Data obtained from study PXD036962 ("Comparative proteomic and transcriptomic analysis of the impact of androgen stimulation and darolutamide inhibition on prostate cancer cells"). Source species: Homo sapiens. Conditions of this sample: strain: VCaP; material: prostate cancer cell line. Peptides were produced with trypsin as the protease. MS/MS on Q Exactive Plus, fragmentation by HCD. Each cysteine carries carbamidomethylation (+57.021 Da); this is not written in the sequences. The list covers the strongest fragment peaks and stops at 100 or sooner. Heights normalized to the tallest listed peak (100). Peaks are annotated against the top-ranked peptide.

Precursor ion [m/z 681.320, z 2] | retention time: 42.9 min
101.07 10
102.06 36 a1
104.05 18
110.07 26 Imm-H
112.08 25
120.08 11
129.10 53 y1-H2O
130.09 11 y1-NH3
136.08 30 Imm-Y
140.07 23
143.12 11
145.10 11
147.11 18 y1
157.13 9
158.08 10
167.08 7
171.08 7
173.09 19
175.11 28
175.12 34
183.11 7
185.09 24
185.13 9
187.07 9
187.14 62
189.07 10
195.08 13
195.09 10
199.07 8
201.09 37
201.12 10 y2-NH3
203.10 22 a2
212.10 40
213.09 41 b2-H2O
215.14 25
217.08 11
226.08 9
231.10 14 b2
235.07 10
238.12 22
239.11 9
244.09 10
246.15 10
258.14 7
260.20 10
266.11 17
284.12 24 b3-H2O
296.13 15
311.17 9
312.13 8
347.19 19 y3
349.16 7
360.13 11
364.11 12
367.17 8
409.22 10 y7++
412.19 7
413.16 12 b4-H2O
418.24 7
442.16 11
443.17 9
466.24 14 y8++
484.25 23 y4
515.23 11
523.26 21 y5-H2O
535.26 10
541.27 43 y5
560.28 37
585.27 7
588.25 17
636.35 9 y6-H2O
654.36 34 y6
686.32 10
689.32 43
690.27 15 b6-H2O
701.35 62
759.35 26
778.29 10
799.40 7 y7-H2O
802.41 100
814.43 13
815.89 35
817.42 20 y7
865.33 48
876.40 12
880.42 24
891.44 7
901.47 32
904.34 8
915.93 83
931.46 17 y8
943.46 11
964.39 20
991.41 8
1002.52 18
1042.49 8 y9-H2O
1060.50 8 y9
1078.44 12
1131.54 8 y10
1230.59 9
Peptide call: ETAENYLGHT(fo)AK
Confidence in the match: 0.80
Measured neutral mass: 1360.625 Da